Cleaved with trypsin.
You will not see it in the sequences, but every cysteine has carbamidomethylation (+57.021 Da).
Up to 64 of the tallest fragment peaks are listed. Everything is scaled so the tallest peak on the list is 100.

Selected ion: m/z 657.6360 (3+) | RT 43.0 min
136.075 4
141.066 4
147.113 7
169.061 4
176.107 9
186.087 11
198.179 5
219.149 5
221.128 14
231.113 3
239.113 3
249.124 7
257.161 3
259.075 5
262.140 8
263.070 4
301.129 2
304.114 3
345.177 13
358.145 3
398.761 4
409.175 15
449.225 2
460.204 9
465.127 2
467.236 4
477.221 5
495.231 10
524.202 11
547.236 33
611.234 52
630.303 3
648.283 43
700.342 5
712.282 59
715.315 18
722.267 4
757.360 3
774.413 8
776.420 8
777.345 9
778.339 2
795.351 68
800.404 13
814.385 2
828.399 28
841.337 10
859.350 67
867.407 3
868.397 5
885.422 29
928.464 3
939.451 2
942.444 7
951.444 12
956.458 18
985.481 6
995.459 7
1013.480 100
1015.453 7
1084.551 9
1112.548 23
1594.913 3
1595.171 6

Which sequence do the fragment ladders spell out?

From precursor m/z 657.6360 and charge 3+, the neutral mass comes to 1969.886 Da.

We read the y series from the C-terminus, starting from water plus a proton (19.018):
y1 147.113: +128.095 = K
y2 262.140: +115.027 = D
y3 409.175: +147.035 = M(+15.99)
y4 524.202: +115.027 = D
y5 611.234: +87.032 = S
y6 712.282: +101.048 = T
y7 859.350: +147.068 = F
Difference between MH+ and the last y ion: 1111.54 = unidentified residues

Starting from a proton (1.007), the b series reads from the N-terminus:
b2 186.087: +185.080 = a gap consistent with A + N, or G + Q
b 495.231: +309.144 = unidentified residues
b 715.315: +220.084 = a gap consistent with G + Y
b 828.399: +113.084 = L/I
b 885.422: +57.023 = G
b 956.458: +71.036 = A
b 1013.480: +57.022 = G
b 1112.548: +99.068 = V

Combined: <185.080><309.144><220.084>LGAGVFTSDM[+15.9949]DK. These steps give only the mass of each gap. Mass does not tell L from I, so L stands for either.

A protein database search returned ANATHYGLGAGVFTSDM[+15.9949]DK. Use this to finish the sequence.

185.080 = AN (calculated 185.080)
309.144 = ATH (calculated 309.144)
220.084 = YG (calculated 220.085)
Total: 1969.884 Da calculated, 1969.886 Da from the precursor.

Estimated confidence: 99%
Explained peaks:
m/z 136.08: Imm-Y
m/z 147.11: y1
m/z 169.06: b2-17
m/z 186.09: b2
m/z 221.13: int(FT-28)
m/z 231.11: int(FT-18)
m/z 239.11: b3-18
m/z 249.12: int(FT)
m/z 262.14: y2
m/z 263.07: int(DM[+15.9949])
m/z 301.13: int(HY)
m/z 304.11: int(TSD)
m/z 345.18: y3-64
m/z 409.18: y3
m/z 460.20: y4-64
m/z 465.13: int(SDM[+15.9949]D)
m/z 467.24: a5
m/z 477.22: b5-18
m/z 495.23: b5
m/z 524.20: y4
m/z 547.24: y5-64
m/z 611.23: y5
m/z 648.28: y6-64
m/z 712.28: y6
m/z 715.32: b7
m/z 795.35: y7-64
m/z 800.40: a8
m/z 828.40: b8
m/z 841.34: y7-18
m/z 859.35: y7
m/z 867.41: b9-18
m/z 868.40: b9-17
m/z 885.42: b9
m/z 928.46: a10
m/z 951.44: y9-64
m/z 956.46: b10
m/z 985.48: a11
m/z 1013.48: b11
m/z 1084.55: a12
m/z 1112.55: b12